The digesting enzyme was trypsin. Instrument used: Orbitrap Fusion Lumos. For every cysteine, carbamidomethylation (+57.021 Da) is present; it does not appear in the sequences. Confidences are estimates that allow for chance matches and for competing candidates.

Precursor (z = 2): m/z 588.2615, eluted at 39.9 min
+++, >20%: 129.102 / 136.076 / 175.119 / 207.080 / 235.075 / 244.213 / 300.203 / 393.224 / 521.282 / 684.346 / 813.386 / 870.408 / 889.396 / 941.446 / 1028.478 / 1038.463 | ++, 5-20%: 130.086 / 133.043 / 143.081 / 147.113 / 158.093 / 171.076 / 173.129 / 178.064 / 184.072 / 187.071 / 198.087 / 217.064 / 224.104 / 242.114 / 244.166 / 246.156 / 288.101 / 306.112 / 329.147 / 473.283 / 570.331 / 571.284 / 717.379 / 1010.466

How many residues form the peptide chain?
It contains 10 residues.

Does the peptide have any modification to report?
Yes. To report: oxidation on M1.

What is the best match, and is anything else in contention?
  M[Oxidation]SAGEYQFAR - 0.99

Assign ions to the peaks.
175.119 (y1), 246.156 (y2), 393.224 (y3), 521.282 (y4), 684.346 (y5), 813.386 (y6), 870.408 (y7), 941.446 (y8), 1028.478 (y9), 235.075 (b2), 306.112 (b3), 158.093 (y1-NH3), 1010.466 (y9-H2O), 171.076 (b2-CH4SO), 217.064 (b2-H2O), 242.114 (b3-CH4SO), 288.101 (b3-H2O), 207.080 (a2), 187.071 (GE internal), 136.076 (immonium Y)

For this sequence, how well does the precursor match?
A theoretical m/z of 588.2611 puts the error at +0.6 ppm.